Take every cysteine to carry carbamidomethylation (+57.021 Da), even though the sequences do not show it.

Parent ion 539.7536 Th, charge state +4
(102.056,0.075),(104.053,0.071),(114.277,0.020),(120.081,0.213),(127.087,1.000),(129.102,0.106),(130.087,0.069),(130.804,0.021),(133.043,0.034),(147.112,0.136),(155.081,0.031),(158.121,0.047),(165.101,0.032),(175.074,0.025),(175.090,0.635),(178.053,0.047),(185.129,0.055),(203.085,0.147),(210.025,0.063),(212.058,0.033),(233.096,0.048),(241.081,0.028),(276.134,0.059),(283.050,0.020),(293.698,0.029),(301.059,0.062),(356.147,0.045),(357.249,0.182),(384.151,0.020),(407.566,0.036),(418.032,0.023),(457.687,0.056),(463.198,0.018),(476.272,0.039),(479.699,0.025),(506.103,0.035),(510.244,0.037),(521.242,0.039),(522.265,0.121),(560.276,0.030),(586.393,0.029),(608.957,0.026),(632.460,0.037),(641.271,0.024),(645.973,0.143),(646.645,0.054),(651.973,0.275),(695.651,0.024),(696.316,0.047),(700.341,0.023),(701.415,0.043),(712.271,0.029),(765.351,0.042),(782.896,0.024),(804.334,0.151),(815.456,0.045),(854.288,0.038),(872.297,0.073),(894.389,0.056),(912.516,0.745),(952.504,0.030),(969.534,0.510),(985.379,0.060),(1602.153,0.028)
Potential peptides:
* AMEEMHGQCLGPNDTKPIK | almost certain
Modified residues: only the fixed ones
Calculated mass: 2154.9860 Da
Explained intensity: 71%
Bonds covered: 12 of 18
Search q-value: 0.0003
From protein: RNA-binding protein 45 (RBM45, Q8IUH3)
Residues: 82-100
Residues whose order the peaks leave open: E4-M5, H6-Q8, C9-L10, T15-K16, P17-I18
Labelled peaks: {"102.056": "immonium E", "104.053": "immonium M", "127.087": "internal-GP-CO", "129.102": "y1-H2O", "130.087": "y1-NH3", "133.043": "immonium C(cam)", "147.112": "y1", "155.081": "internal-GP", "175.090": "a2", "203.085": "b2", "293.698": "y5++", "357.249": "y3", "384.151": "internal-GPND", "457.687": "b8++", "476.272": "y9-H2O++", "522.265": "y14+++", "586.393": "y5", "608.957": "y16+++", "651.973": "y17+++", "695.651": "y18+++", "701.415": "y6", "782.896": "y14++", "815.456": "y7", "912.516": "y8", "952.504": "y9-NH3", "969.534": "y9"}

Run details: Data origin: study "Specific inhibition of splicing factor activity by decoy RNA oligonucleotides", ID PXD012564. This sample is of Homo sapiens origin. Recorded for this sample: strain: HEK293; material: nuclear extract; extract: biotinylated RNA oligonucleotide pull-down. Protease for the digest: trypsin. The experiment used Q Exactive as its mass spectrometer. Fragments with a clear isotope pattern were recalculated as singly charged ions.